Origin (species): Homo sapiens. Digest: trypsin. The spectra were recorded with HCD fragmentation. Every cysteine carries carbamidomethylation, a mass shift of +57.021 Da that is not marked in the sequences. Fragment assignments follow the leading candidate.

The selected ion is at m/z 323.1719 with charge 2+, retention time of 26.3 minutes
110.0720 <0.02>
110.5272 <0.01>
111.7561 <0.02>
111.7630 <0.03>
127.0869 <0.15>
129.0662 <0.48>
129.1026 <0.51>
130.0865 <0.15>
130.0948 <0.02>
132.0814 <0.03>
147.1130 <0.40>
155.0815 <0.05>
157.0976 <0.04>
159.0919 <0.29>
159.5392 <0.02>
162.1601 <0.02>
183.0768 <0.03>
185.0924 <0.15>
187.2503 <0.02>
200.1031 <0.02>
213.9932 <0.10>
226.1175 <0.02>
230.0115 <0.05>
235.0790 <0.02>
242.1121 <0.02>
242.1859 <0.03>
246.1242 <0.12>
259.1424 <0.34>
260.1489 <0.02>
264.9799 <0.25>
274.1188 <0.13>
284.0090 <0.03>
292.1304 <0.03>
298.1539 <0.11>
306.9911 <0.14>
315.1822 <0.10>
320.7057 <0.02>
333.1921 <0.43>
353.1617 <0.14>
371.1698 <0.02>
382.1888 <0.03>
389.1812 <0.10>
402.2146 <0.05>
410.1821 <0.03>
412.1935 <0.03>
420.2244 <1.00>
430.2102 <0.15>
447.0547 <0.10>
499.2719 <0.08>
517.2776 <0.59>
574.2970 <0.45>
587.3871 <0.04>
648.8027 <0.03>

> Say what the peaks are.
{"y_1 +K": 147.11, "y_2 +W": 333.19, "y_3 +S": 420.22, "y_4 +P": 517.28, "y_4++": 259.14, "y_5 +G": 574.30, "b_2 +AG": 129.07, "b_3 +P": 226.12, "y_1-H2O": 129.10, "y_1-NH3": 130.09, "y_2-H2O": 315.18, "y_3-H2O": 402.21, "y_4-H2O": 499.27, "internal GP-CO": 127.09, "internal GP": 155.08, "internal PS-CO": 157.10, "internal PS": 185.09, "internal GPS": 242.11, "internal SW-CO": 246.12, "internal SW": 274.12, "internal PSW-H2O": 353.16, "internal PSW": 371.17, "W immonium": 159.09}

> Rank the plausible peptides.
{"AGPSWK": "98%"}